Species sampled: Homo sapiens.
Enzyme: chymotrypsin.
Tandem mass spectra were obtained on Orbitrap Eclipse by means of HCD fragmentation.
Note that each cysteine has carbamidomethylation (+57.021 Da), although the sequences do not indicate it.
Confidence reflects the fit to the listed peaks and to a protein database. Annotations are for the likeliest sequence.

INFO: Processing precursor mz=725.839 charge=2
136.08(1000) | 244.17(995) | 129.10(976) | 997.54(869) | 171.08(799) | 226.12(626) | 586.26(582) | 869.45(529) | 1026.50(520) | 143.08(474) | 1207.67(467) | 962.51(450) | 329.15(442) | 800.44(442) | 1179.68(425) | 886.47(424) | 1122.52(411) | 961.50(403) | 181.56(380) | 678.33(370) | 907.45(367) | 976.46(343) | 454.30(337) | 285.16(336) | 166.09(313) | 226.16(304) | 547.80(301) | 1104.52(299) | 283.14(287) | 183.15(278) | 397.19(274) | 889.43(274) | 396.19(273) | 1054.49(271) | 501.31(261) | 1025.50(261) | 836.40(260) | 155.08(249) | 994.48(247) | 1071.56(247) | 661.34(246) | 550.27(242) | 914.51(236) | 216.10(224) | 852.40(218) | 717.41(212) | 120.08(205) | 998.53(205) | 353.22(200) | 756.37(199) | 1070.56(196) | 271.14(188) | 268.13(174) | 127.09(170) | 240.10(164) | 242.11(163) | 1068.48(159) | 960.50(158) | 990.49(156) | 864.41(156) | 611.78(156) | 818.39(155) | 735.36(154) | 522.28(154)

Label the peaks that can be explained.
166.09 y1 +F | 329.15 y2 +Y | 143.08 b2 +AA | 271.14 b3 +Q | 550.27 b6 +AAH | 678.33 b7 +Q | 735.36 b8 +G | 836.40 b9 +T | 907.45 b10 +A | 994.48 b11 +S | 1122.52 b12 +Q | 396.19 b5-NH3 | 818.39 b9-H2O | 889.43 b10-H2O | 976.46 b11-H2O | 1104.52 b12-H2O | 522.28 a6 | 120.08 F immonium | 136.08 Y immonium

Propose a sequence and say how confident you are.
* AAQAAHQGTASQYF (confident)

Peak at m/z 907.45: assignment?
Assignment for m/z 907.45: b10, i.e. the first 10 residues (AAQAAHQGTA), charge 1+.

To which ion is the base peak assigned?
What appears at m/z 136.08 is Y immonium, namely the immonium ion of tyrosine.

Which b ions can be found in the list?
b2, b3, b6, b7, b8, b9, b10, b11 and b12.